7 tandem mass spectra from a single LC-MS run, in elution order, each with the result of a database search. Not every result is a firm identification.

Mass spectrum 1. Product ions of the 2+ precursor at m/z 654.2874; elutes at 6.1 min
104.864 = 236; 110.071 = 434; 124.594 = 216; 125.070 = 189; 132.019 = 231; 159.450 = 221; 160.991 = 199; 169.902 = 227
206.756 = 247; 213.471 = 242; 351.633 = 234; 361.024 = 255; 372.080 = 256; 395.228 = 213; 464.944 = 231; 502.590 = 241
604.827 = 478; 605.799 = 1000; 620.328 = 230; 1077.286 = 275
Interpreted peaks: -
Matches: unknown

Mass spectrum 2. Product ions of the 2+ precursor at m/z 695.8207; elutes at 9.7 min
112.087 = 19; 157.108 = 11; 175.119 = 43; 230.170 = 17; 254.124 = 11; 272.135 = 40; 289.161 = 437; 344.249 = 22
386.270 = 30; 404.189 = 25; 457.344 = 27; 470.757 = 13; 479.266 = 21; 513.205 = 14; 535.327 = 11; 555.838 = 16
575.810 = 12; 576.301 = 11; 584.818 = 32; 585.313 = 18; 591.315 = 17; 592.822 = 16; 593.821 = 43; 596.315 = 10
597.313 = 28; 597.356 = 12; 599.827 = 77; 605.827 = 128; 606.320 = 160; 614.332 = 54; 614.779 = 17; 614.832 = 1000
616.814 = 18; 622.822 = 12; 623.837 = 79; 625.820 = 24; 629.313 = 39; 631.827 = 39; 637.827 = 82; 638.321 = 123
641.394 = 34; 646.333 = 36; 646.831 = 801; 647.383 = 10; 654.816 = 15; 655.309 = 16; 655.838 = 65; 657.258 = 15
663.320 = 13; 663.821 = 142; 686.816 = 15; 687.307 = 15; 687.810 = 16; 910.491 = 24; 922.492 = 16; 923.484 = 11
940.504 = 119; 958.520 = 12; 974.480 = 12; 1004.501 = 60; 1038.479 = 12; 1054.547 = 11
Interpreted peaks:
| m/z | ion |
|---|---|
| 646.83 | parent-H3PO4++ |
| 289.16 | y_2 |
| 663.82 | parent-CH4SO++ |
| 1004.50 | b_7-H3PO4 |
| 175.12 | y_1 |
| 272.14 | y_2-NH3 |
| 641.39 | b_4-H3PO4 |
| 386.27 | b_1 |
| 457.34 | a_2 |
| 404.19 | y_3 |
| 112.09 | immonium R-NH3 |
| 230.17 | tag ion |
| 687.81 | parent-NH3++ isotope |
| 686.82 | parent-H2O++ |
| 687.31 | parent-NH3++ |
| 1038.48 | b_7-CH4SO |
| 157.11 | y_1-H2O |
Matches:
#1 [TMT6plex]-RVS[Phospho]SM[Oxidation]TDNR (toss-up)
#2 [TMT6plex]-RVSS[Phospho]M[Oxidation]TDNR (toss-up)
#3 [TMT6plex]-RVSSM[Oxidation]T[Phospho]DNR (long shot)
These differ only in where the modification sits.

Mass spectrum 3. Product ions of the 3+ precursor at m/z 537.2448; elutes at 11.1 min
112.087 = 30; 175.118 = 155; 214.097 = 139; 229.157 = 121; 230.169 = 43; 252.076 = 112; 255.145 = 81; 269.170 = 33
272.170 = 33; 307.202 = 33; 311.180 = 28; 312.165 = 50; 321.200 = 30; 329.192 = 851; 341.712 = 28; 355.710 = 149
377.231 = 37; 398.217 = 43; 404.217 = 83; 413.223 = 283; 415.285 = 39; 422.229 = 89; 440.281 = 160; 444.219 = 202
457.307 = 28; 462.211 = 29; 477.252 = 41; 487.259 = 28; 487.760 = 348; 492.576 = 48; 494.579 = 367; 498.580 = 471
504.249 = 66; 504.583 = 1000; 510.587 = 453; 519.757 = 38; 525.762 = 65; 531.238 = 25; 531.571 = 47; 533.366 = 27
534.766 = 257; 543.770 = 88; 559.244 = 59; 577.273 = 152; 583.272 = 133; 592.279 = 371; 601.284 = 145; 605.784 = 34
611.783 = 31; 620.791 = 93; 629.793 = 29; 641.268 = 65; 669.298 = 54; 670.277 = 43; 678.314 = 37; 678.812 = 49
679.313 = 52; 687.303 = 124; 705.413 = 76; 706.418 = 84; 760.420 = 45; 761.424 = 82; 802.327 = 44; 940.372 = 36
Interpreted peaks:
| m/z | ion |
|---|---|
| 504.58 | parent-H3PO4+++ |
| 329.19 | y_3 |
| 592.28 | b_9-H3PO4++ |
| 413.22 | b_6-H3PO4++ |
| 534.77 | b_8-H3PO4++ |
| 444.22 | y_4 |
| 440.28 | b_2-NH3 |
| 175.12 | y_1 |
| 355.71 | b_5-H3PO4++ |
| 214.10 | y_4-NH3++ |
| 687.30 | y_6 |
| 229.16 | b_2++ |
| 620.79 | b_10-H3PO4++ |
| 255.15 | y_2-NH3 |
| 641.27 | b_9++ |
| 559.24 | y_5 |
| 669.30 | y_6-H2O |
| 312.17 | y_3-NH3 |
| 531.57 | parent-NH3+++ |
| 802.33 | y_7 |
| 230.17 | tag ion |
| 670.28 | y_6-NH3 |
| 477.25 | b_7-H3PO4++ |
| 272.17 | y_2 |
| 269.17 | b_3-NH3++ |
| 321.20 | b_4++ |
| 112.09 | immonium R-NH3 |
| 462.21 | b_6++ |
| 457.31 | b_2 |
| 311.18 | y_3-H2O |
| 531.24 | parent-H2O+++ |
Matches:
#1 [TMT6plex]-ARPSS[Phospho]DQDDGPR (very likely)
#2 [TMT6plex]-ARPS[Phospho]SDQDDGPR (long shot)
These differ only in where the modification sits.

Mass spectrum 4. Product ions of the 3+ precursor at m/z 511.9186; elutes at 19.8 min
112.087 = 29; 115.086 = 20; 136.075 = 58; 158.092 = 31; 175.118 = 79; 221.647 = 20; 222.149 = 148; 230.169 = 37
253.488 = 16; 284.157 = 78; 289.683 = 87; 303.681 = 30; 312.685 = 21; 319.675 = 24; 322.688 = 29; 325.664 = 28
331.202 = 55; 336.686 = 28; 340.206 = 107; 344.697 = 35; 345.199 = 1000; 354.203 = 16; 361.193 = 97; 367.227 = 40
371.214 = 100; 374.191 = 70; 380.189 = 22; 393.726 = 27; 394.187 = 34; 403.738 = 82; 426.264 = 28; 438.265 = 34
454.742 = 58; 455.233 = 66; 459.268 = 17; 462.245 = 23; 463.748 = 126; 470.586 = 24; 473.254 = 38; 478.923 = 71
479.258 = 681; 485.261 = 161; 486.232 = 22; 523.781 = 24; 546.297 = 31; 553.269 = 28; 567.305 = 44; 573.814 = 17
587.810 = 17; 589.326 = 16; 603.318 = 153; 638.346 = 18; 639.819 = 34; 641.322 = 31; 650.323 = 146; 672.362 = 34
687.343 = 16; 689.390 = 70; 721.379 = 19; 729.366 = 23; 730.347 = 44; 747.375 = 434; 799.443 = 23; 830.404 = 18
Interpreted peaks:
| m/z | ion |
|---|---|
| 345.20 | b_4-H3PO4++ |
| 479.26 | parent-H3PO4+++ |
| 747.38 | y_6 |
| 222.15 | b_2++ |
| 650.32 | y_5 |
| 175.12 | y_1 |
| 689.39 | b_4-H3PO4 |
| 374.19 | y_6++ |
| 136.08 | immonium Y |
| 730.35 | y_6-NH3 |
| 230.17 | tag ion |
| 394.19 | b_4++ |
| 158.09 | y_1-NH3 |
| 303.68 | b_3++ |
| 112.09 | immonium R-NH3 |
| 325.66 | y_5++ |
| 426.26 | b_2-NH3 |
| 553.27 | y_4 |
| 393.73 | b_5-H3PO4++ |
| 523.78 | b_7-H3PO4++ |
| 729.37 | y_6-H2O |
| 486.23 | internal PPYQ |
| 830.40 | y_7-H3PO4 |
| 587.81 | b_8-H3PO4++ |
| 589.33 | b_3-NH3 |
Matches:
#1 [TMT6plex]-GRYT[Phospho]PPYQSR (near certain)

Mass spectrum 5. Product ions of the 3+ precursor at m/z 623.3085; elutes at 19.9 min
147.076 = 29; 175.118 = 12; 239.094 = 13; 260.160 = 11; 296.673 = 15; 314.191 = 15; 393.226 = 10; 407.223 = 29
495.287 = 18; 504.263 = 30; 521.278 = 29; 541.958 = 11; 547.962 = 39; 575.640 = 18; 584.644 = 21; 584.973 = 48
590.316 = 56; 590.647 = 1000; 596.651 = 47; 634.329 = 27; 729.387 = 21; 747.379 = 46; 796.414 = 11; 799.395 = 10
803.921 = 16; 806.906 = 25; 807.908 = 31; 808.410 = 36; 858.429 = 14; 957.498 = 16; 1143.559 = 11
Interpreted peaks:
| m/z | ion |
|---|---|
| 590.65 | parent-H3PO4+++ |
| 407.22 | b_6-H3PO4++ |
| 521.28 | b_8-H3PO4++ |
| 147.08 | y_1 |
| 729.39 | y_6 |
| 957.50 | y_8 |
| 314.19 | b_4-H3PO4++ |
| 858.43 | y_7 |
| 1143.56 | y_10 |
| 260.16 | y_2 |
Matches:
#1 [TMT6plex]-T[Phospho]ASRGEVESRPELQ (toss-up)
#2 [TMT6plex]-TAS[Phospho]RGEVESRPELQ (long shot)
These differ only in where the modification sits.

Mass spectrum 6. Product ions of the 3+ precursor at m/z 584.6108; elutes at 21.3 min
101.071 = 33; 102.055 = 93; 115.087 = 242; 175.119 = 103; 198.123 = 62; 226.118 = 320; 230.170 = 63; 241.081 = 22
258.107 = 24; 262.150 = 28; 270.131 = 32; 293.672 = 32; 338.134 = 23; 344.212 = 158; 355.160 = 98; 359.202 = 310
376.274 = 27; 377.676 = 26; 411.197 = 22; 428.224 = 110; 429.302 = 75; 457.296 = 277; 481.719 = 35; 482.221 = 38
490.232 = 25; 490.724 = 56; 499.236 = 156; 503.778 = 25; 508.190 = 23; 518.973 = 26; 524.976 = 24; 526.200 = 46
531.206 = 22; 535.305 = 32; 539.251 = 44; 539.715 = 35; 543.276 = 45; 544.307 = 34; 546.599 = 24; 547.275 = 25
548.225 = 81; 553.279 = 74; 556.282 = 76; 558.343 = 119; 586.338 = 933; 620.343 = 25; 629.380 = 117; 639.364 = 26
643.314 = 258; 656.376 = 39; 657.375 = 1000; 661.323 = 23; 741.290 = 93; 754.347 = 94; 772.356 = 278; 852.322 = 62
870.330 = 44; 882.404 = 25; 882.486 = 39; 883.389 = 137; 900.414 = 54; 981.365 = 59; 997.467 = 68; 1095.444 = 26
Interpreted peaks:
| m/z | ion |
|---|---|
| 657.38 | b_4 |
| 586.34 | b_3 |
| 226.12 | internal PQ |
| 359.20 | y_3 |
| 772.36 | y_7-H3PO4 |
| 457.30 | b_2 |
| 643.31 | y_6-H3PO4 |
| 344.21 | b_1 |
| 499.24 | y_9-H3PO4++ |
| 558.34 | a_3 |
| 629.38 | a_4 |
| 428.22 | y_4-H3PO4 |
| 175.12 | y_1 |
| 355.16 | internal PQE |
| 102.06 | immonium E |
| 741.29 | y_6 |
| 548.23 | y_9++ |
| 556.28 | y_5-H3PO4 |
| 429.30 | a_2 |
| 997.47 | y_9-H3PO4 |
| 230.17 | tag ion |
| 198.12 | internal PQ-CO |
| 852.32 | y_7-H2O |
| 981.37 | y_8-NH3 |
| 900.41 | y_8-H3PO4 |
| 526.20 | y_4 |
| 870.33 | y_7 |
| 882.49 | b_6 |
| 539.72 | y_9-NH3++ |
| 101.07 | immonium Q |
| 262.15 | y_2 |
| 1095.44 | y_9 |
| 639.36 | b_4-H2O |
| 258.11 | internal QE |
| 508.19 | y_4-H2O |
Matches:
#1 [TMT6plex]-NLEAPQESQS[Phospho]PSR (near certain)

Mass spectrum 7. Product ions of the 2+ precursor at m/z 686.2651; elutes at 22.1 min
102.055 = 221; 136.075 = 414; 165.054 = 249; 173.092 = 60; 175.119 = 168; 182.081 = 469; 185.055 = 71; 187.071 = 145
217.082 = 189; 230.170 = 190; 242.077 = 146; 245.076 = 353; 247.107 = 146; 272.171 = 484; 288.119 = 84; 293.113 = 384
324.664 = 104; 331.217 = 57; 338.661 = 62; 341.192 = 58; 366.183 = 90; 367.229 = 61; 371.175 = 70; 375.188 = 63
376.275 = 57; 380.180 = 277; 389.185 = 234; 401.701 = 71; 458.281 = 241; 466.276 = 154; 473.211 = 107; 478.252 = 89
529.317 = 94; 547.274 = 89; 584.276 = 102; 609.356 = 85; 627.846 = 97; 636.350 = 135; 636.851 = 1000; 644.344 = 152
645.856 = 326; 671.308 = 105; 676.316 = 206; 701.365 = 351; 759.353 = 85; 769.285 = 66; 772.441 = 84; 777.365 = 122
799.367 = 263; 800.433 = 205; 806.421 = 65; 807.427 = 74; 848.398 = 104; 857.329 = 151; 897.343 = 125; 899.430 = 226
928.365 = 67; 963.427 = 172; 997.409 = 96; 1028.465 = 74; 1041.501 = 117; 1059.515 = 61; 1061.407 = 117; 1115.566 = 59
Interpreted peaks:
| m/z | ion |
|---|---|
| 182.08 | y_1 |
| 136.08 | immonium Y |
| 293.11 | y_2-H2O |
| 102.06 | immonium E |
| 676.32 | b_4-H3PO4 |
| 230.17 | tag ion |
| 963.43 | b_7-H3PO4 |
| 857.33 | b_5-H2O |
| 777.37 | b_5-H3PO4 |
| 1061.41 | b_7 |
| 848.40 | b_6-H3PO4 |
| 997.41 | b_7-CH4SO |
| 478.25 | b_2 |
| 547.27 | b_3-H3PO4 |
| 288.12 | internal TAD |
| 928.37 | b_6-H2O |
| 331.22 | b_1 |
Matches:
#1 [TMT6plex]-TM[Oxidation]S[Phospho]ETADEY (near certain)

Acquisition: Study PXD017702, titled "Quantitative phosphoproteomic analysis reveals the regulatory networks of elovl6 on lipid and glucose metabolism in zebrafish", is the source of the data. organism=Danio rerio. Experimental condition: material: liver; extract: IMAC phosphopeptide enrichment; tmt mix: wild type and elovl6 knockout livers. The peptides come from proteins digested with trypsin. Peptides were fragmented with HCD and the spectra were recorded on Q Exactive Plus.